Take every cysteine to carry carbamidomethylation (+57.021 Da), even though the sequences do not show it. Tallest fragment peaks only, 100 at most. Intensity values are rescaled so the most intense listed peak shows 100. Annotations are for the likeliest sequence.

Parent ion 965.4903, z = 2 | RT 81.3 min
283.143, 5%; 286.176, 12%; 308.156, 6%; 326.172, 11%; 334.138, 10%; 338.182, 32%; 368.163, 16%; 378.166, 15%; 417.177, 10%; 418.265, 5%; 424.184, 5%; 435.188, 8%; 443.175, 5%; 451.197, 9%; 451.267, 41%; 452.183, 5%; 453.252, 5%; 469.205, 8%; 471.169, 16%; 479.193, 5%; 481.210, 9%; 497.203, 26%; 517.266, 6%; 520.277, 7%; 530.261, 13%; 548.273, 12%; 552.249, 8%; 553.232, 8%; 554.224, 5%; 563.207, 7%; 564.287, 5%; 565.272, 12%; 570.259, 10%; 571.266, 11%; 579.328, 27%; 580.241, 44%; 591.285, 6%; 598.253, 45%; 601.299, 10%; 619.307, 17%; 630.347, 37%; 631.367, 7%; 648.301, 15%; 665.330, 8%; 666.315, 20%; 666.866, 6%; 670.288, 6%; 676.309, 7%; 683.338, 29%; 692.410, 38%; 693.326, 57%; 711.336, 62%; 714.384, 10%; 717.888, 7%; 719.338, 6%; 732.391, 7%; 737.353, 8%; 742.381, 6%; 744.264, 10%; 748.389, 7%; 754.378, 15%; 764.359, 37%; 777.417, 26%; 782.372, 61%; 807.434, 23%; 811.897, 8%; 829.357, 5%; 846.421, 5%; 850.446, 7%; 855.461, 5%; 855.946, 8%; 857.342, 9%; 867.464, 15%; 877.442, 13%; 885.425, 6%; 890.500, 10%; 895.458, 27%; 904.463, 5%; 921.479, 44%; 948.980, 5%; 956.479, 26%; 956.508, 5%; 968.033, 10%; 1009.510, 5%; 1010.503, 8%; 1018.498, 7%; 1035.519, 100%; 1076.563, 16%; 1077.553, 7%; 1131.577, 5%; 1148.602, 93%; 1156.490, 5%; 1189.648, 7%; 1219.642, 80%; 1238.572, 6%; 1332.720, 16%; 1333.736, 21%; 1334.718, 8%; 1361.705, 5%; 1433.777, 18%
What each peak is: {"338.18": "y2+ +YR", "451.27": "y3+ +L", "579.33": "y4+ +Q", "692.41": "y5+ +L", "807.43": "y6+ +D", "921.48": "y7+ +N", "1035.52": "y8+ +N", "1148.60": "y9+ +L", "1219.64": "y10+ +A", "1332.72": "y11+ +L", "666.87": "y11++", "1433.78": "y12+ +T", "368.16": "b3+ +YGF", "497.20": "b4+ +E", "598.25": "b5+ +T", "711.34": "b6+ +L", "782.37": "b7+ +A", "895.46": "b8+ +L", "1009.51": "b9+ +N", "1238.57": "b11+ +ND", "904.46": "y7-NH3+", "1018.50": "y8-NH3+", "1131.58": "y9-NH3+", "479.19": "b4-H2O+", "580.24": "b5-H2O+", "693.33": "b6-H2O+", "764.36": "b7-H2O+", "877.44": "b8-H2O+", "570.26": "a5+", "683.34": "a6+", "754.38": "a7+", "867.46": "a8+", "956.48": "parent-H2O++", "286.18": "int. TLA", "334.14": "int. GFE", "378.17": "int. FET", "435.19": "int. GFET"}
Putative peptide: YGFETLALNNDLQLYR 0.99
Elemental formula: C88H132N22O27
Monoisotopic mass: 1928.9632 Da
Mass error: +1.5 ppm
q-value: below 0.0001
Order taken from the database: Y1-F3, Y15-R16

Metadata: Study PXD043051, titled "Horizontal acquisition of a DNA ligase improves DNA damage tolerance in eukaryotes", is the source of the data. The sample analysed here came from Adineta vaga. The sample: material: whole animal soluble protein extract. The sample was digested using trypsin. Instrument: timsTOF Pro.